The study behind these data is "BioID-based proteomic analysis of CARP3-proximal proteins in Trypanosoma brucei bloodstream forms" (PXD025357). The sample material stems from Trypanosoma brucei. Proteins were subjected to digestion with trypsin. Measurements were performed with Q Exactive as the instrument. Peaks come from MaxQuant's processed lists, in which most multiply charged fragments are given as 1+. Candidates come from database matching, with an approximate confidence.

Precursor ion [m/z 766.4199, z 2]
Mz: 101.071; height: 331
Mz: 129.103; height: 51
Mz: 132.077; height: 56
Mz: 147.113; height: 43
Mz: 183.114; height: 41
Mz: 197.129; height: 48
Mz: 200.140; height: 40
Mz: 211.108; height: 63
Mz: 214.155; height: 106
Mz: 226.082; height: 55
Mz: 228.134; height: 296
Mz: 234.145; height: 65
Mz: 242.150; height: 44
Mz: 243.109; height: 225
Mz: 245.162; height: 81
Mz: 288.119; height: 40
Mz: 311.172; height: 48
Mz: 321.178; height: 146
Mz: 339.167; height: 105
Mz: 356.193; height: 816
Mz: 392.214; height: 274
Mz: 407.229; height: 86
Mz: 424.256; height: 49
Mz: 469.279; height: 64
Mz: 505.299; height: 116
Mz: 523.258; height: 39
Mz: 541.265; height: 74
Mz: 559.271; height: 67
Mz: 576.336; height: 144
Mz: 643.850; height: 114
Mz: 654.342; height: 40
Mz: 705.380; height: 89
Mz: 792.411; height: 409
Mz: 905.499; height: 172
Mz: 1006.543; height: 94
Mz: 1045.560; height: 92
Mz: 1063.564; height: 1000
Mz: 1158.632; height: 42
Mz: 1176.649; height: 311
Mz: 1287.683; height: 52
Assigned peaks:
Imm-Q 101.071
y1-H2O 129.103
y1 147.113
a2 200.140
b2-NH3 211.108
int QI-CO 214.155
b2 228.134
y2 234.145
int QI 242.150
int NQ 243.109
int SEA 288.119
y3 321.178
b3-NH3 339.167
b3 356.193
y4 392.214
b4 469.279
y5 505.299
y6 576.336
y13-H2O++ 643.850
y7 705.380
y8 792.411
y9 905.499
y10 1006.543
y11-H2O 1045.560
y11 1063.564
y12-H2O 1158.632
y12 1176.649
y13-NH3 1287.683
Ranked matches:
1. INQIGTISEAIASSK (very strong, 99%)
Error: -0.1 ppm | Backbone bonds with an ion: 13 of 14 | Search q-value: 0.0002 | Protein: phosphopyruvate hydratase (Tb10.70.4740, Q38BV6) | Protein positions: 344-358 | Observed mass: 1530.825 Da | Stretches of unproven order: I1-N2